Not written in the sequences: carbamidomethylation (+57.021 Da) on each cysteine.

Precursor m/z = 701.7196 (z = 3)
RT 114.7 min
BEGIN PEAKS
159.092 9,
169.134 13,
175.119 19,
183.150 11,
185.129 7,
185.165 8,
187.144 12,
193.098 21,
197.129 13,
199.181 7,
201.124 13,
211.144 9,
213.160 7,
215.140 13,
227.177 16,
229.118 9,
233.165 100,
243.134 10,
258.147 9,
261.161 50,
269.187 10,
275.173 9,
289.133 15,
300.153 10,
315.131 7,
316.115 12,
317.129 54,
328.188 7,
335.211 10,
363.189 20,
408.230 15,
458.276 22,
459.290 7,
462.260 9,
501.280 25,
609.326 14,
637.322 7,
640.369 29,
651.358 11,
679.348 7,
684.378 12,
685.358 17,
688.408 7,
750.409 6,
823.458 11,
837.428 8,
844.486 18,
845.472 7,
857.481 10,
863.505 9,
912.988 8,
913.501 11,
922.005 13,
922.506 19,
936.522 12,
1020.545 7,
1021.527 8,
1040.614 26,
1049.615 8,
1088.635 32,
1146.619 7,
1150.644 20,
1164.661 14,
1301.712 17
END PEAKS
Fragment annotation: 363.189 = y3 +SEK; 462.260 = y4 +V; 609.326 = y5 +F; 823.458 = y7 +TI; 936.522 = y8 +L; 1049.615 = y9 +L; 1164.661 = y10 +D; 1301.712 = y11 +H; 651.358 = y11 2+; 857.481 = y15 2+; 922.005 = y16 2+ +E; 261.161 = b2 +FL; 258.147 = y2-H2O; 1146.619 = y10-H2O; 912.988 = y16-H2O 2+; 913.501 = y16-NH3 2+; 233.165 = a2; 316.115 = int(EGE); 922.506 = y16 2+ iso1
Peptide call: FLEGELIHDLLTIFVSEK
How sure: 0.99
Alternative assignments: none close
Modified residues: none
Molecular formula: C99H155N21O29
Calculated mass: 2102.1300 Da
Error: +3.3 ppm
Explained intensity: 37%
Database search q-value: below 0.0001
Source protein: Eukaryotic translation initiation factor 3 subunit M (101737255, A0A8R1WIC7)
Species: Bombyx mori
Measured neutral mass: 2102.137 Da

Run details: This sample is of Bombyx mori origin. Conditions of this sample: material: whole animal; time: pupa, day 3 post-pupation; stage: pupa. The peptides result from digestion with trypsin. The peptide ions were fragmented by HCD; the mass spectrometer was Orbitrap Exploris 480.